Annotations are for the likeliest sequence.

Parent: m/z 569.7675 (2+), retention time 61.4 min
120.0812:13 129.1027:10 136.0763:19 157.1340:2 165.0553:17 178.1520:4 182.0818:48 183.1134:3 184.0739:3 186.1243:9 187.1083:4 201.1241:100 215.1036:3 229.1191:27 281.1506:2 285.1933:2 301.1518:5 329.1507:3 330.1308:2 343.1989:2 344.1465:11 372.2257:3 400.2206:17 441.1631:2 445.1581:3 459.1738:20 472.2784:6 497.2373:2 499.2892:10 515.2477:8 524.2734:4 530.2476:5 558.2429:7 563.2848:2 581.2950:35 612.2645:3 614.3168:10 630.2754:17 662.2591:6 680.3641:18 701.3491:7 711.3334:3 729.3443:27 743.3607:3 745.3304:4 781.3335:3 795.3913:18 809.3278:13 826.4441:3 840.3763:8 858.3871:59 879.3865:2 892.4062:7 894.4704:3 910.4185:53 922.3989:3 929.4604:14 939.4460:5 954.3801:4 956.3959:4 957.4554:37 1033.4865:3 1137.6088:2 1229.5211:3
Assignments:
y1+ 182.08
y2+ 281.15
y4+ 524.27
y5+ 581.30
y6+ 680.36
y7+ 795.39
y8+ 910.42
b2+ 229.12
b3+ 344.15
b4+ 459.17
b5+ 558.24
b7+ 743.36
b8+ 858.39
b9+ 957.46
y5-H2O+ 563.28
y8-H2O+ 892.41
b4-H2O+ 441.16
b8-H2O+ 840.38
b9-H2O+ 939.45
a2+ 201.12
a5+ 530.25
a9+ 929.46
int(GK) 186.12
int(DV-CO) 187.11
int(DV) 215.10
int(VGK) 285.19
int(GKD) 301.15
int(DDV) 330.13
int(KDV) 343.20
int(DVGK) 400.22
Imm-Y 136.08
Top candidate: DLDDVGKDVY
Confidence: very strong
Elemental formula: C49H75N11O20 | Mass error: +1.3 ppm | Bond coverage: 8 of 9 | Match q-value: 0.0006 | From protein: Alanine--tRNA ligase, cytoplasmic (AARS1, P49588) | Protein positions: 84-93 | Observed mass: 1137.520 Da

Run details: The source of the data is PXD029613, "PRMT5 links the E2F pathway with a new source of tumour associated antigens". Sample origin: Homo sapiens. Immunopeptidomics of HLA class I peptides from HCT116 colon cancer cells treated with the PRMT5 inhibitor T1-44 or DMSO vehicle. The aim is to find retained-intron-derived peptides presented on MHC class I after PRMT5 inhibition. The sample: strain: HCT116; material: colon cancer cells. Note that the peptides were measured with no protease digestion. Mass spectrometer used: Orbitrap Fusion Lumos.